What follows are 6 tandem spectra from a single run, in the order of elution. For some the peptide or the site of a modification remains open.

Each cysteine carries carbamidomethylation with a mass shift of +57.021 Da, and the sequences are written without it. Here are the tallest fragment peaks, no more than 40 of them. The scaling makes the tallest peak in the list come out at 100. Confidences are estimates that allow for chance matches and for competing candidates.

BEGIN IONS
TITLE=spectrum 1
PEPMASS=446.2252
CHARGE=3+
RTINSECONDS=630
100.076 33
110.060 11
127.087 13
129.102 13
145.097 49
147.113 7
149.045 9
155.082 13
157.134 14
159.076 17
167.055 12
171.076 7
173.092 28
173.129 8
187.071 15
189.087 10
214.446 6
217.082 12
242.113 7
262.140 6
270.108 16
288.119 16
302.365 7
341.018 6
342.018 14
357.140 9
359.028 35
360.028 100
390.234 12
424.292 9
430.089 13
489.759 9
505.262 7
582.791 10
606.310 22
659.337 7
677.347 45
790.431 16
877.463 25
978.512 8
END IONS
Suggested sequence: ATDATSLATDKDK
Match probability: 99%
Intensity explained: 55%
Precursor neutral mass: 1335.654 Da
Identified fragments: 145.097: a2 | 677.347: y6 | 173.092: b2 | 877.463: y8 | 606.310: y5 | 159.076: internal DA-28 | 790.431: y7 | 270.108: b3-18 | 288.119: b3 | 187.071: internal DA | 129.102: y1-18 | 155.082: b2-18 | 390.234: y3 | 217.082: internal TD | 582.791: y11^2 | 189.087: internal TS | 489.759: y9^2 | 978.512: y9 | 171.076: internal TS-18 | 505.262: y4 | 659.337: y6-18 | 147.113: y1 | 262.140: y2

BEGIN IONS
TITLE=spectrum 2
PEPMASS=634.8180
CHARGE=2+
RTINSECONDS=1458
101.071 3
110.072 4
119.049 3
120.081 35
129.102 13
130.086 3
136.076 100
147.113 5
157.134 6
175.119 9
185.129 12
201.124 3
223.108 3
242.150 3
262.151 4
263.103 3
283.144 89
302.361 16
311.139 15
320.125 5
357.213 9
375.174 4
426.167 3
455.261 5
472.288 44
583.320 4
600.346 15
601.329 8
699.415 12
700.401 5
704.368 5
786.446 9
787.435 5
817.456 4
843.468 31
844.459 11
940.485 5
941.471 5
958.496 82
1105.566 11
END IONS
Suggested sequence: YFN[Deamidated]GSVQPISR
Match probability: 99%
Intensity explained: 80%
Precursor neutral mass: 1267.621 Da
Identified fragments: 136.076: Y immonium | 283.144: a2 | 958.496: y9 | 472.288: y4 | 120.081: F immonium | 843.468: y8 | 600.346: y5 | 311.139: b2 | 699.415: y6 | 1105.566: y10 | 175.119: y1 | 786.446: y7 | 940.485: y9-18 | 455.261: y4-17 | 941.471: y9-17 | 320.125: internal FN[Deamidated]G | 583.320: y5-17 | 262.151: y2 | 101.071: Q immonium | 426.167: b3 | 263.103: internal FN[Deamidated] | 201.124: internal IS

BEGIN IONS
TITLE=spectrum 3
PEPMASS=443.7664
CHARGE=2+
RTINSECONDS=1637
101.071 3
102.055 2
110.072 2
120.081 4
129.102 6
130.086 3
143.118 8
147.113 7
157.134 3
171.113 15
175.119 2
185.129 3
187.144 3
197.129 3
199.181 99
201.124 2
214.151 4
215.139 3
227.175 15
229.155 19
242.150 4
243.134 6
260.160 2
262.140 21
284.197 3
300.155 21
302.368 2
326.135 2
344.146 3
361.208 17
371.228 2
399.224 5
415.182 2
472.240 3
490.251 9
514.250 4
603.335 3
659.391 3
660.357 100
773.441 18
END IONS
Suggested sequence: LIGLEVDK
Match probability: 99%
Intensity explained: 84%
Precursor neutral mass: 885.518 Da
Identified fragments: 660.357: y6 | 199.181: a2 | 300.155: internal GLE | 262.140: y2 | 773.441: y7 | 361.208: y3 | 171.113: internal IG | 227.175: b2 | 490.251: y4 | 143.118: internal IG-28 | 147.113: y1 | 129.102: y1-18 | 243.134: internal LE | 399.224: internal GLEV | 472.240: y4-18 | 603.335: y5 | 215.139: internal LE-28 | 284.197: b3 | 344.146: internal EVD | 130.086: y1-17 | 326.135: internal EVD-18 | 102.055: E immonium

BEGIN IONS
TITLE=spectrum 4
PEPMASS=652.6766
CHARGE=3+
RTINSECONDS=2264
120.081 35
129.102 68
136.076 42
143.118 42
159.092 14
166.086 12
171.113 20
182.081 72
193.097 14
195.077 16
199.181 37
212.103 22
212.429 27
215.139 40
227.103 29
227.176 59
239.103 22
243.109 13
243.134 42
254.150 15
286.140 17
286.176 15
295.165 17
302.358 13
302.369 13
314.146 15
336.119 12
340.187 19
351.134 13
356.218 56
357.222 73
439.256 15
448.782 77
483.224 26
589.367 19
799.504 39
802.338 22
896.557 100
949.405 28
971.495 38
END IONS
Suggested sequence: NPEEFGDE[Methyl]KPPITSLIR
Match probability: 10%
Next best: NPE[Methyl]EFGDEKPPITSLIR 10%; NPEE[Methyl]FGDEKPPITSLIR 10%
Too few site-determining ions to place the modification firmly.
Precursor neutral mass: 1955.008 Da
Identified fragments (top candidate): 896.557: y8 | 448.782: y8^2 | 799.504: y7 | 120.081: F immonium | 212.103: b2 | 589.367: y5 | 195.077: b2-17

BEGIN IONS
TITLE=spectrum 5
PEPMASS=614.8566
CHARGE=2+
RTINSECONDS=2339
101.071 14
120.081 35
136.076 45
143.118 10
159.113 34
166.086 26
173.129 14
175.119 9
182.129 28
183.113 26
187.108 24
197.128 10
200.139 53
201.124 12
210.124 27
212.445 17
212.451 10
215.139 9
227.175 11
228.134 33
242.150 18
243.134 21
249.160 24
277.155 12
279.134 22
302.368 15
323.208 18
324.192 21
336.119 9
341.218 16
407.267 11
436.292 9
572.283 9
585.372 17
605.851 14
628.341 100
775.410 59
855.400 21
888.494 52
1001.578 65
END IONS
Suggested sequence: QVILFPENLR
Match probability: 99%
Intensity explained: 55%
Precursor neutral mass: 1227.699 Da
Identified fragments: 628.341: y5 | 1001.578: y8 | 775.410: y6 | 200.139: a2 | 888.494: y7 | 120.081: F immonium | 228.134: b2 | 210.124: b2-18 | 324.192: b3-17 | 323.208: b3-18 | 341.218: b3 | 101.071: a1 | 605.851: p-18^2 | 227.175: internal IL | 436.292: b4-18 | 175.119: y1

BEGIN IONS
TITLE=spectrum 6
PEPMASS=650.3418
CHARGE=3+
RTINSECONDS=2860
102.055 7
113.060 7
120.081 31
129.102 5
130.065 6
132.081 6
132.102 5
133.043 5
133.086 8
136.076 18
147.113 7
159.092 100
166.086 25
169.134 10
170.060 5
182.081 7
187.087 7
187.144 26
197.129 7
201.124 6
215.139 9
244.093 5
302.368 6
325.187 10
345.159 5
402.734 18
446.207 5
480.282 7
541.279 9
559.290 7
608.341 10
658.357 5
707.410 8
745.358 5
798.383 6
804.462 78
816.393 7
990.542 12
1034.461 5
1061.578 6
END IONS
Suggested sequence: TICALGEAAAWPVQSFVK via the M+1 peak
Match probability: 99%
Intensity explained: 76%
Precursor neutral mass: 1948.004 Da (M+1 peak)
Identified fragments: 159.092: W immonium | 804.462: y7 | 120.081: F immonium | 187.144: a2 | 402.734: y7^2 | 990.542: y8 | 608.341: y5 | 325.187: internal PVQ | 541.279: b5-18 | 215.139: b2 | 707.410: y6 | 480.282: y4 | 816.393: b8 | 559.290: b5 | 147.113: y1 | 102.055: E immonium | 197.129: y3^2 | 798.383: b8-18 | 1061.578: y9 | 345.159: internal ICA | 129.102: y1-18 | 446.207: b4 | 745.358: b7 | 133.043: C(cam) immonium | 658.357: internal PVQSFV

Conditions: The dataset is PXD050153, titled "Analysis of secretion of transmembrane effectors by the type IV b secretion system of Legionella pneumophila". The sample material stems from Legionella pneumophila. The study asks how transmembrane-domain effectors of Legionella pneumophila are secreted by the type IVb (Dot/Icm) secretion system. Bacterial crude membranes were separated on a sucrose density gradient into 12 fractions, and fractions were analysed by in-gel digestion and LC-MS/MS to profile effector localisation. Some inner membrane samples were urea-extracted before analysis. Proteins were proteolysed with trypsin. Instrument = Q Exactive; fragmentation = HCD.